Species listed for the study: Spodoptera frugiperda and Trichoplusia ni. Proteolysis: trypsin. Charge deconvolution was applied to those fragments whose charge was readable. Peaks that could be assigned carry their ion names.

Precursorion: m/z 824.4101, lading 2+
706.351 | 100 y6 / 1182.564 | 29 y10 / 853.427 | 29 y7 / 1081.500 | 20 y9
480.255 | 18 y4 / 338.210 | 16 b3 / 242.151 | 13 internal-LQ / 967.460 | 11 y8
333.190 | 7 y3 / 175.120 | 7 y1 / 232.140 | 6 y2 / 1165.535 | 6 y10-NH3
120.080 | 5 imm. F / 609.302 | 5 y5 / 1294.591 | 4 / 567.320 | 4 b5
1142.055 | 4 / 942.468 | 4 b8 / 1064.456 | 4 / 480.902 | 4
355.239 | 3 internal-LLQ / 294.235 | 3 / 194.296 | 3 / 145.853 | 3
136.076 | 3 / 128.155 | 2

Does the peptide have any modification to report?
Yes, report cyclisation to pyroglutamate on the N-terminus.

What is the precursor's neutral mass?
A neutral mass of 1646.806 Da follows from (m/z − 1.00728) × 2.

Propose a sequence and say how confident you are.
(-17.03)-QLLQTNNFPEFTGR, 0.99

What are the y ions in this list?
y1, y2, y3, y4, y5, y6, y7, y8, y9 and y10.

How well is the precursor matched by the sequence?
Theory gives m/z 824.4099; the error is then +0.2 ppm.

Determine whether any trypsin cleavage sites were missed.
No missed cleavages.

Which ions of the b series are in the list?
b3, b5 and b8.